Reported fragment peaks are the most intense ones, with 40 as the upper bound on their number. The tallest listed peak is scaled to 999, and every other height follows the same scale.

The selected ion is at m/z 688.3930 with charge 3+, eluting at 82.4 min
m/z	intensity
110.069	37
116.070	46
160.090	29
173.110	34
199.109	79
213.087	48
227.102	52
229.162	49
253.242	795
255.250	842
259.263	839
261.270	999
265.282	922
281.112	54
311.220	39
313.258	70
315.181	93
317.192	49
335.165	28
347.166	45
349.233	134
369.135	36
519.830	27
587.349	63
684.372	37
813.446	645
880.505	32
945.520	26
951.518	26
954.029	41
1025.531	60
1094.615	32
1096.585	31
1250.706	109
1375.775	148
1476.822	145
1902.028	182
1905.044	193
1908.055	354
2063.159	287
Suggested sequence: [TMTpro]-K[TMTpro]TEAPDPEVEALR (confidence 90%)
Modified residues: a TMTpro tag on the N-terminus and a TMTpro tag on K1 | Precursor mass error: +0.8 ppm | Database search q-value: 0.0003 | Neutral mass: 2062.157 Da | Order taken from the database: K1-E3, P5-D6, P7-E8, V9-R13
Fragment matches: y7 = 813.446; precursor = 2063.159; b8 = 1476.822; b6 = 1250.706; y5 = 587.349; y9 = 1025.531; y10 = 1096.585; b4^2 = 519.830

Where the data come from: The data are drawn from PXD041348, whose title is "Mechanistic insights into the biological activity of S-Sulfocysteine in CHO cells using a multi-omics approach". Sampled organism(s): Cricetulus griseus. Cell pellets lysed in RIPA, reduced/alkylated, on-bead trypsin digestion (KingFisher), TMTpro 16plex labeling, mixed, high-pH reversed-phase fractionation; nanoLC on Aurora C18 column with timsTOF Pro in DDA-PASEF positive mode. Sample details: run type: fraction series; strain: CHO-K1 GS; material: cells; extract: tryptic peptides, high pH reversed-phase fraction; fraction: fraction 2. The digestion used trypsin. Acquisition instrument: timsTOF Pro.